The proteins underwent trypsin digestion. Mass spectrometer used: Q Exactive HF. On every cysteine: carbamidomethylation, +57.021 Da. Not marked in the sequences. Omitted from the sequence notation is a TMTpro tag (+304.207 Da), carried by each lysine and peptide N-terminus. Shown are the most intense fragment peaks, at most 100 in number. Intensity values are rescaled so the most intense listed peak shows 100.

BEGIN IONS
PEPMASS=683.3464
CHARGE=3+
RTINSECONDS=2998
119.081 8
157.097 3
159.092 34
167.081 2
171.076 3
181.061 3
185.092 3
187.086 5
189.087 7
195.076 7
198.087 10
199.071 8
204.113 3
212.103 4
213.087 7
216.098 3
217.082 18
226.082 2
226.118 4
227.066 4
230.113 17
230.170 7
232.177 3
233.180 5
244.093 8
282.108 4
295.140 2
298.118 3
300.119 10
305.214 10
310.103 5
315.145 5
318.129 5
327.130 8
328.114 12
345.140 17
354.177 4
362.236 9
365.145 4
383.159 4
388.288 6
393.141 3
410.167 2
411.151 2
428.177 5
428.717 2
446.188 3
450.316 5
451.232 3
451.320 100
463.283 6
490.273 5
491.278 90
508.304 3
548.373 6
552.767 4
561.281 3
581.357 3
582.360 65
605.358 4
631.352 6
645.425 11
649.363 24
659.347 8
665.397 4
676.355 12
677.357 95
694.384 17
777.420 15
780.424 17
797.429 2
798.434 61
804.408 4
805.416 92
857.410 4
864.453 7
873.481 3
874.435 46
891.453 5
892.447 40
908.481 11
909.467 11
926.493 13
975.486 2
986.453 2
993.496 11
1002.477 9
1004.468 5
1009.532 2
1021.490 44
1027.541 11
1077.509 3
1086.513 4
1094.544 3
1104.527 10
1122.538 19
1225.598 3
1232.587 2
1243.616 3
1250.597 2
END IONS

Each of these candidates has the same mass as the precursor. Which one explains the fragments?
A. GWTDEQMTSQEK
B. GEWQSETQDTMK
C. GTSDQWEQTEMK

B; GEWQSETQDTMK. Totals of matched b and y ions: 5 for A, 14 for B and 4 for C.

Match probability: 99%
What each peak is:
  159.092 imm(W)
  189.087 internal-SE-CO
  198.087 internal-QS-H2O
  199.071 internal-SE-H2O
  212.103 internal-TQ-H2O
  216.098 internal-QS
  217.082 internal-SE
  230.113 internal-TQ
  244.093 internal-QD
  300.119 internal-SET-H2O
  305.214 intact tag
  315.145 internal-WQ
  318.129 internal-SET
  327.130 internal-QSE-H2O
  345.140 internal-QSE
  362.236 b1
  446.188 internal-QSET
  451.320 y1
  463.283 a2
  491.278 b2
  582.360 y2
  649.363 a3
  659.347 b3-H2O
  665.397 y3-H2O
  677.357 b3
  777.420 a4
  780.424 y4-H2O
  798.434 y4
  805.416 b4
  864.453 a5
  874.435 b5-H2O
  892.447 b5
  908.481 y5-H2O
  909.467 y5-NH3
  926.493 y5
  993.496 a6
  1004.468 b6-NH3
  1009.532 y6-H2O
  1021.490 b6
  1027.541 y6
  1094.544 a7
  1104.527 b7-H2O
  1122.538 b7
  1225.598 y8-H2O
  1232.587 b8-H2O
  1243.616 y8
  1250.597 b8